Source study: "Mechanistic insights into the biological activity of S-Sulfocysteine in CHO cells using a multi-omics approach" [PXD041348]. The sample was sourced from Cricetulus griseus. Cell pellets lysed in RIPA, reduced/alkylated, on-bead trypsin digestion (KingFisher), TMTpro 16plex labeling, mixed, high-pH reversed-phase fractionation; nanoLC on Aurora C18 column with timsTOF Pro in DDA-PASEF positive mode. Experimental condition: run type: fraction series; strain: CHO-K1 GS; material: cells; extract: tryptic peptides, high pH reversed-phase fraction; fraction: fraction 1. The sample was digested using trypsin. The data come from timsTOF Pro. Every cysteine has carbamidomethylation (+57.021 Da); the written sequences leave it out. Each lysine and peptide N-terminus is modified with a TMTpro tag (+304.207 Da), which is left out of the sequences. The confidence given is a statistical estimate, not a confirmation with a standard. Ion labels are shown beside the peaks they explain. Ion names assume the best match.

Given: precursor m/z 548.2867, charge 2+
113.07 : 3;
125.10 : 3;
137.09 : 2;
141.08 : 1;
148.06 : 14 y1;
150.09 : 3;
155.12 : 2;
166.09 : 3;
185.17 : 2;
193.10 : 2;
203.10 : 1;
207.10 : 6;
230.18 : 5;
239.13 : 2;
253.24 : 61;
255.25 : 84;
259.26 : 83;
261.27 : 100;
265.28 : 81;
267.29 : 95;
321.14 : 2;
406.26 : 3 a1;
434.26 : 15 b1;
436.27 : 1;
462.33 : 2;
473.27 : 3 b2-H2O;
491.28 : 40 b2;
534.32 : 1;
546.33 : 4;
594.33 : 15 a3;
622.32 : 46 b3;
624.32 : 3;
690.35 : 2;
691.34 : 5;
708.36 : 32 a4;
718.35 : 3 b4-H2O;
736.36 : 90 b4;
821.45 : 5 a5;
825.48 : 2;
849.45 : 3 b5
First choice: EGMNIVE, 98%
PTMs: only the fixed ones | Chemical formula: C40[13C]7H79N9[15N]2O16S | Precursor mass error: -1.3 ppm | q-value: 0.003 | Precursor neutral mass: 1094.559 Da